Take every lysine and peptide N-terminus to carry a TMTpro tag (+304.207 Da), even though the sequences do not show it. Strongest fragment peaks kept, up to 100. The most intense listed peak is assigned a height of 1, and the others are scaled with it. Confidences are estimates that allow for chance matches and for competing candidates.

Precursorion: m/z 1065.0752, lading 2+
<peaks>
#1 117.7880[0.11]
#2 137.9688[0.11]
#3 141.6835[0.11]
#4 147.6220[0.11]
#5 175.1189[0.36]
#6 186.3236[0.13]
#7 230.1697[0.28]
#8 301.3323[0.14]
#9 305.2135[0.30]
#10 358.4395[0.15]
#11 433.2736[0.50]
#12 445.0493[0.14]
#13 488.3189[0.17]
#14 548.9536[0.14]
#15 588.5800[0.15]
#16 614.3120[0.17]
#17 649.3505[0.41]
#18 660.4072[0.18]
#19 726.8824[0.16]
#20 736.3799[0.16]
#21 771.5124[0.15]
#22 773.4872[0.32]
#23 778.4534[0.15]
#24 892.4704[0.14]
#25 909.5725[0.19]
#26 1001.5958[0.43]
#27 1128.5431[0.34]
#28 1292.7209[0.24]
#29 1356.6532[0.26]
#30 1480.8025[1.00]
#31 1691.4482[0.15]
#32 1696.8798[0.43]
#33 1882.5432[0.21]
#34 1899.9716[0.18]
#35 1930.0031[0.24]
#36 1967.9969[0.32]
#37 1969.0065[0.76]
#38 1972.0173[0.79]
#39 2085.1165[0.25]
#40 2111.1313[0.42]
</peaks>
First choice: QTDSTTW(+3.99)VELATTVIR [fairly high]
Chemical formula: C86[13C]7H154N22[15N]2O32
Precursor error: +1.0 ppm
Intensity explained: 47%
Bond coverage: 9 of 15
Taxon: Mus musculus
Neutral mass: 2128.136 Da
Residues whose order the peaks leave open: T2-D3, T6-W7, V8-E9, A11-T12, T13-I15
Ions assigned:
mz,ion
175.1189,y1
488.3189,y4
660.4072,y6
773.4872,y7
1001.5958,y9
1292.7209,y11
1480.8025,y13
1696.8798,y15
433.2736,b1
649.3505,b3
736.3799,b4
1128.5431,b7
1356.6532,b9
305.2135,whole tag

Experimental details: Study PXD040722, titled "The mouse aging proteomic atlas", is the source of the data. Sampled organism(s): Mus musculus. The sample: strain: C57BL/6J; genotype: wild type; mixed in run: ages 6, 15, 24 and 30 months. The protease here was trypsin. Mass spectrometer: Orbitrap Fusion Lumos.